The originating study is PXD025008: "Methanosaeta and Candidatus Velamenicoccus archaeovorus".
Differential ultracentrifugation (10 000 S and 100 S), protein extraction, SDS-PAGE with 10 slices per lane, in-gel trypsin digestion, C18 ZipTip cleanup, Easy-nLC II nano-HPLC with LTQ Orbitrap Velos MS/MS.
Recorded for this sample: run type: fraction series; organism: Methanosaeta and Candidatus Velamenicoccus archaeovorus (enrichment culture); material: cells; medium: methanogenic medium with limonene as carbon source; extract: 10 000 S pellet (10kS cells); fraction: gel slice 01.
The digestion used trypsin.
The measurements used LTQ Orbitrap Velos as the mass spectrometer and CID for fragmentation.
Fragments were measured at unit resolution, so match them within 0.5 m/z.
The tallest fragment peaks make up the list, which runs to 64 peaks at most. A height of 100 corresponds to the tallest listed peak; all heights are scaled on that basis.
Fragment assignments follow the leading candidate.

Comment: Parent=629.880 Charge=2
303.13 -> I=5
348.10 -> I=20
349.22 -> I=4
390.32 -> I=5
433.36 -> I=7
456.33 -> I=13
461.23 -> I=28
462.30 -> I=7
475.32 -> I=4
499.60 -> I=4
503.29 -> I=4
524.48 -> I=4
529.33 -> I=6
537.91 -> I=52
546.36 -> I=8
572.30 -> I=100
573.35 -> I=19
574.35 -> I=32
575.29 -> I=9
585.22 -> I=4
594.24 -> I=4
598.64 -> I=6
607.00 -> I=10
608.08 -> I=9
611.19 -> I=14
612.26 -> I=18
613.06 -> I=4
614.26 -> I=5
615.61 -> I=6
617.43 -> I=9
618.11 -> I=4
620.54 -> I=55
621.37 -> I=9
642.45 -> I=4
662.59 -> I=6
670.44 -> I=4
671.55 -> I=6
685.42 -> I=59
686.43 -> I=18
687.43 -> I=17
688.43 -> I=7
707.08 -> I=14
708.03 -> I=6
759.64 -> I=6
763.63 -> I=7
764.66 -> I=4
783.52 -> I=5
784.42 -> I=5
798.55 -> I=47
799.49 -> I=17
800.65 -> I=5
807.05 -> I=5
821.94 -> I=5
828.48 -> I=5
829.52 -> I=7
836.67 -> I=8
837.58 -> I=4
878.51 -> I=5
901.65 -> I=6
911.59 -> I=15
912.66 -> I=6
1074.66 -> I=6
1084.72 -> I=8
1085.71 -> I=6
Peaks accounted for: 475.32 (y4) | 572.30 (y5 +P) | 685.42 (y6 +L) | 798.55 (y7 +I) | 911.59 (y8 +L) | 456.33 (y8++) | 1074.66 (y9 +Y) | 537.91 (y9++) | 348.10 (b3 +ALY) | 461.23 (b4 +L) | 574.35 (b5 +I) | 784.42 (b7 +LP) | 1084.72 (b10 +GKD) | 433.36 (a4) | 546.36 (a5) | 620.54 (precursor-H2O++) | 462.30 (b4 isotope) | 573.35 (y5 isotope) | 575.29 (b5 isotope) | 686.43 (y6 isotope) | 799.49 (y7 isotope) | 912.66 (y8 isotope) | 1085.71 (b10 isotope)
Peptide matches:
1) ALYLILPGKDR - 99%
PTMs: none
Formula: C59H99N15O15
Cleavages seen: 7 of 10